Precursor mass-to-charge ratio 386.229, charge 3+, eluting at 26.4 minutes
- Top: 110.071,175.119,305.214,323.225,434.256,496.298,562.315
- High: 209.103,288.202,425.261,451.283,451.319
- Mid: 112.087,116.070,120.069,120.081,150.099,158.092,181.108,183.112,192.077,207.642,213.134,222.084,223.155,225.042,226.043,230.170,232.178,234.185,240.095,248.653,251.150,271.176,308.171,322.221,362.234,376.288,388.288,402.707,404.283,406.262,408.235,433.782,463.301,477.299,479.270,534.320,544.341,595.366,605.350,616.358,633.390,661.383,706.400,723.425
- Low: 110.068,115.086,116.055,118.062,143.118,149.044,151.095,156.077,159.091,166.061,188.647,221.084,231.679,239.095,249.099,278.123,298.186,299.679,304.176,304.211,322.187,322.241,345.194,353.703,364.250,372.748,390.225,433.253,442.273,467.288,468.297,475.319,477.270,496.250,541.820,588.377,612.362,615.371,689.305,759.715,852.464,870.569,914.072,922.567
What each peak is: 175.119: y1 +R, 288.202: y2 +I, 425.261: y3 +H, 213.134: y3^2, 496.298: y4 +A, 248.653: y4^2, 595.366: y5 +V, 298.186: y5^2, 723.425: y6 +Q, 434.256: b1 +(+304.21)-E, 562.315: b2 +Q, 661.383: b3 +V, 158.092: y1-NH3, 271.176: y2-NH3, 408.235: y3-NH3, 479.270: y4-NH3, 706.400: y6-NH3, 353.703: y6-NH3^2, 406.262: a1, 534.320: a2, 633.390: a3, 181.108: int. AH-CO, 209.103: int. AH, 223.155: int. HI-CO, 251.150: int. HI, 308.171: int. VAH, 322.187: int. AHI, 110.071: imm(H), 112.087: imm(R-NH3), 305.214: whole tag
Top candidate: (+304.21)-EQVAHIR [99%]
Chemical formula: C44[13C]7H86N14[15N]2O14
Monoisotopic mass: 1155.6685 Da
Share of listed intensity explained: 58%
Bond coverage: 6 of 6
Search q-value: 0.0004
Protein's organism: Homo sapiens
Measured neutral mass: 1155.665 Da
Order not fixed by the main ion series: none

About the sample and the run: The origin of the sample is Homo sapiens. The proteins had been digested by trypsin. MS/MS on Orbitrap Exploris 480, fragmentation by HCD.